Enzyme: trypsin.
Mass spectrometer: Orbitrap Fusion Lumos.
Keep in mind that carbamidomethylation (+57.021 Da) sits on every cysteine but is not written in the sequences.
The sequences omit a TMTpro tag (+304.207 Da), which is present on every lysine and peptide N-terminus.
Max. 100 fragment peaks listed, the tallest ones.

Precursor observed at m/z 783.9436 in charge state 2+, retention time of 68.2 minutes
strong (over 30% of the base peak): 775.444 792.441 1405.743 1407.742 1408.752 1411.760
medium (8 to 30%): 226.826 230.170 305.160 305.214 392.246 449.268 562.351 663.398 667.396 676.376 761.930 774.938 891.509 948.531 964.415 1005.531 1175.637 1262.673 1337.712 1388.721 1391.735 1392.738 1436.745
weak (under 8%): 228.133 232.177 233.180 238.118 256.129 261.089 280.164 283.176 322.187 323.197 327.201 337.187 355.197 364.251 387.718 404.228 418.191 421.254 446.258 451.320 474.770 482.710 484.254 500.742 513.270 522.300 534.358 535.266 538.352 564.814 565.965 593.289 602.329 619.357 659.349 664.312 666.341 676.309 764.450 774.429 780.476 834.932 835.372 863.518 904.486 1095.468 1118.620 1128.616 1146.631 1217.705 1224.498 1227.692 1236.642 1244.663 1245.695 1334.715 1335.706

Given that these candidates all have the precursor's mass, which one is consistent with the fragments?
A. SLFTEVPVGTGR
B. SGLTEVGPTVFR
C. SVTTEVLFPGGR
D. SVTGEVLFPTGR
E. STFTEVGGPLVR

B, namely SGLTEVGPTVFR.

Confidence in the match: 99%
Assigned peaks: 238.118 is internal-GPT-H2O; 256.129 is internal-GPT; 305.160 is y2-NH3; 305.214 is intact tag; 322.187 is y2; 355.197 is internal-VGPT; 364.251 is a1; 392.246 is b1; 404.228 is y3-NH3; 421.254 is y3; 449.268 is b2; 522.300 is y4; 534.358 is a3; 562.351 is b3; 602.329 is y5-NH3; 619.357 is y5; 659.349 is y6-NH3; 663.398 is b4; 676.376 is y6; 764.450 is a5; 774.429 is b5-H2O; 774.938 is prec-H2O++; 775.444 is y7; 792.441 is b5; 863.518 is a6; 891.509 is b6; 904.486 is y8; 948.531 is b7; 1005.531 is y9; 1118.620 is y10; 1128.616 is b9-H2O; 1146.631 is b9; 1175.637 is y11; 1217.705 is a10; 1227.692 is b10-H2O; 1245.695 is b10